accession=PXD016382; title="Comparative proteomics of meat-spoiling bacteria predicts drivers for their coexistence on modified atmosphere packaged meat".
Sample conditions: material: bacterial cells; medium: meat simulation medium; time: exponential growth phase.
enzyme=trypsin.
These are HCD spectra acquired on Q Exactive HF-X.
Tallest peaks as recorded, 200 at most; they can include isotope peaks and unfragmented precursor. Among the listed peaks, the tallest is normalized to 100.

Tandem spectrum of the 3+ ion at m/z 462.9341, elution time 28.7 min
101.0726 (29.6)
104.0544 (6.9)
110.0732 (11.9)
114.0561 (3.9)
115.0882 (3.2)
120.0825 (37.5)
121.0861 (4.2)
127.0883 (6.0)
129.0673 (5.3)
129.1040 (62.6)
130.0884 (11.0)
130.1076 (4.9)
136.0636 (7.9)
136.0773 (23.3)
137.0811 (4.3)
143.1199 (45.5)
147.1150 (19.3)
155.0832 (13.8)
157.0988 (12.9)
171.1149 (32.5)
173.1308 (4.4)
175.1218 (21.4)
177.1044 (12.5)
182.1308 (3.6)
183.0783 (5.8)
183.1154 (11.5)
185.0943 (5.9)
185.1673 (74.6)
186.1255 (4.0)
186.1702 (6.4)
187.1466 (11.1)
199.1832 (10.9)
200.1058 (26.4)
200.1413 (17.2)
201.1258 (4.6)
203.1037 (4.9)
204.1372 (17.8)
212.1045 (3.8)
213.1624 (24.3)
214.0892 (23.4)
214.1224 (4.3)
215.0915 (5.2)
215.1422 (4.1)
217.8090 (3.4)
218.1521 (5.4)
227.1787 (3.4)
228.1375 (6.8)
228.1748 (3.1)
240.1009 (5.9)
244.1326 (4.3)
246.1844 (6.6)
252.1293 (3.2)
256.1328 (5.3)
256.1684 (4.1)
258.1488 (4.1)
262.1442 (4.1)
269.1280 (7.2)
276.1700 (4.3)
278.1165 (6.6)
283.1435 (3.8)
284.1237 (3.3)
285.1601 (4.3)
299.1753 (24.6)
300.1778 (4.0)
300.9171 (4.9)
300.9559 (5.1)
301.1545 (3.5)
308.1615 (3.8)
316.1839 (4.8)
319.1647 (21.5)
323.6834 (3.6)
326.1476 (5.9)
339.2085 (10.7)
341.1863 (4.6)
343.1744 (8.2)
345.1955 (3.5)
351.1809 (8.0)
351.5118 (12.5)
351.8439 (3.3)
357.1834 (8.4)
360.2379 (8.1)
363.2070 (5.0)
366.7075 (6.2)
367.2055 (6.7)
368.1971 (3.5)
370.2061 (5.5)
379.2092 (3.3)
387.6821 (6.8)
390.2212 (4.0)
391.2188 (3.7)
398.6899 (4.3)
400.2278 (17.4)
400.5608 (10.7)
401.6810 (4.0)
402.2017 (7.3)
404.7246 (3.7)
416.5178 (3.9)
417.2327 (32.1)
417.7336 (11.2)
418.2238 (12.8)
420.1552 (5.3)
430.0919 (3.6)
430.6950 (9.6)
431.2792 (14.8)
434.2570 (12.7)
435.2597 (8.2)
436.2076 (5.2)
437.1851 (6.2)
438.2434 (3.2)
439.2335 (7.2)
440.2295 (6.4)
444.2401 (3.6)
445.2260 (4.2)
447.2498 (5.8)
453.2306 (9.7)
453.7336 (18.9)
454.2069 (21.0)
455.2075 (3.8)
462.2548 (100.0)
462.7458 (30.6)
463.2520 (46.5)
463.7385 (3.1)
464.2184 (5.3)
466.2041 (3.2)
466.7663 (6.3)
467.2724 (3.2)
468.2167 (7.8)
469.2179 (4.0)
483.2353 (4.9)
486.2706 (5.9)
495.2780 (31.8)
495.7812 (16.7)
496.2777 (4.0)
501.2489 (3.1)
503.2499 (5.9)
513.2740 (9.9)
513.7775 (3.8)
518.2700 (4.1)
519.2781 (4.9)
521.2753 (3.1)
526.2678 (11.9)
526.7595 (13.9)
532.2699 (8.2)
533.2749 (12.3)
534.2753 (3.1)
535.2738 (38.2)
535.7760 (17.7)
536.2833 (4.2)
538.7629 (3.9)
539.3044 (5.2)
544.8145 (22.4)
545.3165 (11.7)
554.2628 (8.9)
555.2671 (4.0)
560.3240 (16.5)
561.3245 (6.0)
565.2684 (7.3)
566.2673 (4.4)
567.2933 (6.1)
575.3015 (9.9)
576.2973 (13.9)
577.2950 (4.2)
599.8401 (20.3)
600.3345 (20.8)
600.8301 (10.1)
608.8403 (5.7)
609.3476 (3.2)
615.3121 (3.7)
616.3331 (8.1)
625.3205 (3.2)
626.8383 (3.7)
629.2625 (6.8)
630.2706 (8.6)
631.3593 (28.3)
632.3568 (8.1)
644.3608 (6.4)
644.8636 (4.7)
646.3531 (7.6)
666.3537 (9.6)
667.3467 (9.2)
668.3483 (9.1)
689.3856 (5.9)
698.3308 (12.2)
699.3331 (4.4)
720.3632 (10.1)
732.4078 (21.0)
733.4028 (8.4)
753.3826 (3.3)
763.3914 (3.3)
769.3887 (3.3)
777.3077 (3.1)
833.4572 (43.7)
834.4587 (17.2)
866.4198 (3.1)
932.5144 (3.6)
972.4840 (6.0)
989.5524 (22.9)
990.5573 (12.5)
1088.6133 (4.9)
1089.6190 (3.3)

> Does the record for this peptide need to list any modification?
None.

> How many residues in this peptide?
The peptide has 14 residues.

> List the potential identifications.
VAQVGVTTAEAGKR (0.99)

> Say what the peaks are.
immonium Q (101.0726); a2 (143.1199); b2 (171.1149); y1 (175.1218); internal VGV (256.1684); internal GVT (258.1488); internal QVG (285.1601); b3 (299.1753); b3 13C (300.1778); y6++ (316.1839); y3 (360.2379); y7++ (366.7075); y8++ (417.2327); y8++ 13C (417.7336); y4 (431.2792); b5-NH3 (438.2434); y9++ (466.7663); y9++ 13C (467.2724); y10-H2O++ (486.2706); y10++ (495.2780); y10++ 13C (495.7812); y11++ (544.8145); y11++ 13C (545.3165); y5 (560.3240); y5 13C (561.3245); y12-H2O++ (599.8401); y12-NH3++ (600.3345); y12++ (608.8403); y12++ 13C (609.3476); y6 (631.3593); y6 13C (632.3568); y13++ (644.3608); y13++ 13C (644.8636); y7 (732.4078); y8 (833.4572); y8 13C (834.4587); y10 (989.5524); y10 13C (990.5573); y11 (1088.6133); y11 13C (1089.6190)

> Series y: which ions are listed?
y1, y3, y4, y5, y6, y7, y8, y9, y10, y11, y12 and y13.